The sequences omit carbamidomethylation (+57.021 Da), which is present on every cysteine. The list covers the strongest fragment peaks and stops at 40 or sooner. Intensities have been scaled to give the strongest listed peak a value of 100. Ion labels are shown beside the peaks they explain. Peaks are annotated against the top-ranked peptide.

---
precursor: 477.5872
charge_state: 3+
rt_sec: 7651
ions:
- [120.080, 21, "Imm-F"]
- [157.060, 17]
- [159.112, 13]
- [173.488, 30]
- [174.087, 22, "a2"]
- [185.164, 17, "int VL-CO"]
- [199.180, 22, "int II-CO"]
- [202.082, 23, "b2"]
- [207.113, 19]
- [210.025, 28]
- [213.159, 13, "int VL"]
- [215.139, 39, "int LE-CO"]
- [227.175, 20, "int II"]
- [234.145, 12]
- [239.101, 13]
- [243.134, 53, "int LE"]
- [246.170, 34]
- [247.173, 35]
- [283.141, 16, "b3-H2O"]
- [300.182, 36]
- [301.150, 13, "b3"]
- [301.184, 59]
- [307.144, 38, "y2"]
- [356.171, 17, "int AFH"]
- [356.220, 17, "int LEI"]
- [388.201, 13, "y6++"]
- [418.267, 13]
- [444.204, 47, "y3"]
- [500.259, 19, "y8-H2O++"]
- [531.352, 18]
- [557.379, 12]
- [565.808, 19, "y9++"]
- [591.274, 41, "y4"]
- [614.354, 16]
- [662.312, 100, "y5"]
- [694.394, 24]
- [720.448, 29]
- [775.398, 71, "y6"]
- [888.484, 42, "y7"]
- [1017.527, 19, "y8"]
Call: NSVLEIIAFHCK (99%)
Modified residues: only the fixed ones; Theoretical neutral mass: 1429.7388 Da; Share of listed intensity explained: 63%; Backbone bonds with an ion: 9 of 11; Source protein: Transient receptor potential cation channel subfamily V member 2 (Trpv2, Q9WTR1); Position in protein: 349-360; Protein's organism: Mus musculus; Neutral mass: 1429.740 Da; Order not shown by the fragments: N1-S2, C11-K12

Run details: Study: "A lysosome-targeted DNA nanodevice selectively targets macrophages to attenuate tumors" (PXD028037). The analysed material came from Mus musculus. Proteolysis was carried out with trypsin. The mass spectrometer used was Orbitrap Fusion Lumos, with HCD as the fragmentation method.